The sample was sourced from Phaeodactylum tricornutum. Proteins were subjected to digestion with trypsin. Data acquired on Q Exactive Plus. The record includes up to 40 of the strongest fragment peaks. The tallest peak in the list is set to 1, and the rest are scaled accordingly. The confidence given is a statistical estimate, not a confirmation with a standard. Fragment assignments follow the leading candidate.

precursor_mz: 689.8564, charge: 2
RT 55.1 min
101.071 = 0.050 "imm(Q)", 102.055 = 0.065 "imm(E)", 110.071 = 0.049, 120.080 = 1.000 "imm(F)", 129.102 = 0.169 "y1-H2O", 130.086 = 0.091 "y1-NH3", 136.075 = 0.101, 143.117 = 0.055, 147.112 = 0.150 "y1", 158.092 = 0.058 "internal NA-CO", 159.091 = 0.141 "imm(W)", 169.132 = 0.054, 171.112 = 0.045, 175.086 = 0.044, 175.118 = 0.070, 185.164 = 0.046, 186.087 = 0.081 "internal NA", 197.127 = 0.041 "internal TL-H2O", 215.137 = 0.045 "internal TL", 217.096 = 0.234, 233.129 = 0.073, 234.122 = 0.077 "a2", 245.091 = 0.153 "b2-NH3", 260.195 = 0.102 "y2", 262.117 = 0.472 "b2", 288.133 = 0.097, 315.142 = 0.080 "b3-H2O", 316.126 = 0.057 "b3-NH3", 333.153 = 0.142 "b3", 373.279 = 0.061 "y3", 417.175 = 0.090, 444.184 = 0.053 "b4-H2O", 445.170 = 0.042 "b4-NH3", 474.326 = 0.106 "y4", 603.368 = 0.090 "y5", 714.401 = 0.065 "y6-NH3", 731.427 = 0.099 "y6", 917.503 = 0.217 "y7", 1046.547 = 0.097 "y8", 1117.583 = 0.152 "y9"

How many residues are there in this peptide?
It contains 11 residues.

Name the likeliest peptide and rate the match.
* FNAEWQETLLK (99%)

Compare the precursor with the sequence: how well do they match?
The error is +3.9 ppm relative to the theoretical m/z of 689.8537.